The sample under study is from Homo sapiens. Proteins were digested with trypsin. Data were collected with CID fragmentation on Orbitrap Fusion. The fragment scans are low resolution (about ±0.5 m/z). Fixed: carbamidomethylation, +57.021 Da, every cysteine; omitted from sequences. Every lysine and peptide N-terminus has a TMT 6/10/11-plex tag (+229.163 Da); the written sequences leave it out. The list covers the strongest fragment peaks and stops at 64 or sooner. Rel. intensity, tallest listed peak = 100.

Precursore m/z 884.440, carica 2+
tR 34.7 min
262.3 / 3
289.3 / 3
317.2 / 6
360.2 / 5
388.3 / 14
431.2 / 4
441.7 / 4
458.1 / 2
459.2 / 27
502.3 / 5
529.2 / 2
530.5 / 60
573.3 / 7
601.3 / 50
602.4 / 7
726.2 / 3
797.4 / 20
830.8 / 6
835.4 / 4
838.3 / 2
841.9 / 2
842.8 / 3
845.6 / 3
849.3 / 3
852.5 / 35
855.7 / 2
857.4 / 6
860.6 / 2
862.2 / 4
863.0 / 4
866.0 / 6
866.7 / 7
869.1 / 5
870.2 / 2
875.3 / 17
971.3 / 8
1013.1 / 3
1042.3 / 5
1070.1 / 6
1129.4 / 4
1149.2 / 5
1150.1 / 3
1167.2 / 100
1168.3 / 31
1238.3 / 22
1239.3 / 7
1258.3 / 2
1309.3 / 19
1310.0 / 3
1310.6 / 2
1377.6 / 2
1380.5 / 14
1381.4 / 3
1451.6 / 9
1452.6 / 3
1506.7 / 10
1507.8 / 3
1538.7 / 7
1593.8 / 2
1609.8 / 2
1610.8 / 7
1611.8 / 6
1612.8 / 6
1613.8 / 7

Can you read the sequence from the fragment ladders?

Precursor (2+) at m/z 884.440: neutral mass 1766.865 Da.

From a start of water plus a proton (19.018), the y ions read from the C-terminal end:
y2 262.3: +243.3 = tentatively D + Q, or E + N, or G + W, or R + S, order unknown
y ion 726.2: +463.9 = a gap, left open
y ion 797.4: +71.2 = A
y ion 1167.2: +369.8 = a gap, left open
y ion 1238.3: +71.1 = A
y ion 1309.3: +71.0 = A
y ion 1380.5: +71.2 = A
y ion 1451.6: +71.1 = A
MH+ - last y ion: 316.3 = S with the terminal +229.16

b ions in order from the N-terminus, measured from a proton (1.007):
b1 317.2: +316.2 = S with the terminal +229.16
b2 388.3: +71.1 = A
b3 459.2: +70.9 = A
b4 530.5: +71.3 = A
b5 601.3: +70.8 = A
b ion 971.3: +370.0 = a gap, left open
b ion 1042.3: +71.0 = A
b ion 1129.4: +87.1 = S
b ion 1377.6: +248.2 = tentatively F + T, or M(+15.99) + T, order unknown
b ion 1506.7: +129.1 = E
b ion 1593.8: +87.1 = S
Gap between the last b ion and the whole peptide (MH+, less water): 156.1 = R

The steps fix SAAAA[gap 370.0]AS[gap 248.2]ESR, where a mass stands for residues that they leave open.

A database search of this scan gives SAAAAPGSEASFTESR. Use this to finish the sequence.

The gap of 370.0 is PGSE, calculated 370.149.
The gap of 248.2 is FT, calculated 248.116.
Its calculated mass is 1766.864 Da, and the precursor gives 1766.865.

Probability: 0.99
Annotated peaks:
* 262.3 = y(2)
* 317.2 = b(1)
* 360.2 = a(2)
* 388.3 = b(2)
* 431.2 = a(3)
* 459.2 = b(3)
* 502.3 = a(4)
* 530.5 = b(4)
* 573.3 = a(5)
* 601.3 = b(5)
* 602.4 = b(5) 13C
* 726.2 = y(6)
* 797.4 = y(7)
* 875.3 = prec-H2O^2+
* 971.3 = b(9)
* 1042.3 = b(10)
* 1129.4 = b(11)
* 1167.2 = y(11)
* 1168.3 = y(11) 13C
* 1238.3 = y(12)
* 1239.3 = y(12) 13C
* 1309.3 = y(13)
* 1377.6 = b(13)
* 1380.5 = y(14)
* 1381.4 = y(14) 13C
* 1451.6 = y(15)
* 1452.6 = y(15) 13C
* 1506.7 = b(14)
* 1507.8 = b(14) 13C
* 1593.8 = b(15)